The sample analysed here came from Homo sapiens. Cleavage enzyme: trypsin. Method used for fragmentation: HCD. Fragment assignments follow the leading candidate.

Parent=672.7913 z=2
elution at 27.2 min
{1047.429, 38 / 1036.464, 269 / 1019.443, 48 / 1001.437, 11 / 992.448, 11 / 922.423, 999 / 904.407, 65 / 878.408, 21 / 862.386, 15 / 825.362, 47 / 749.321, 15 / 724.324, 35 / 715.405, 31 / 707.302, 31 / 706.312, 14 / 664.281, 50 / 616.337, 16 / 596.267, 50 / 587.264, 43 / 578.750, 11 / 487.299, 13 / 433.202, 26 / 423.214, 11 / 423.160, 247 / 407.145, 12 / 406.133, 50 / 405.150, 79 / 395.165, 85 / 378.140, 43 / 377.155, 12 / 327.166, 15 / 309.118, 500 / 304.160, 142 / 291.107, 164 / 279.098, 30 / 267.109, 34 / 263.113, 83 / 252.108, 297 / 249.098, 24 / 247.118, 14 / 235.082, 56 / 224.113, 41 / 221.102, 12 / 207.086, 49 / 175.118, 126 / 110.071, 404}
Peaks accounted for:
H immonium 110.071
y1 175.118
int(HN-CO) 224.113
int(HN) 252.108
b2-H2O 291.107
y2 304.160
b2 309.118
int(PTQ) 327.166
a3 395.165
b3-H2O 405.150
b3-NH3 406.133
b3 423.160
y3 433.202
y9-NH3²⁺ 578.750
y9²⁺ 587.264
y4 596.267
precursor-NH3²⁺ 664.281
y5-H2O 706.312
y5-NH3 707.302
y5 724.324
b6 749.321
y6 825.362
y7-H2O 904.407
y7 922.423
y8-NH3 1019.443
y8 1036.464
Interpretation: (+42.01)-EHNPTQYEER [0.99]
PTMs: acetylation on the N-terminus
Error: -4.6 ppm
Intensity explained: 88%
Bond coverage: 9 of 9
Source protein: Integrin-linked kinase-associated serine/threonine phosphatase 2C (ILKAP, Q9H0C8)
Species: Homo sapiens
Measured neutral mass: 1343.568 Da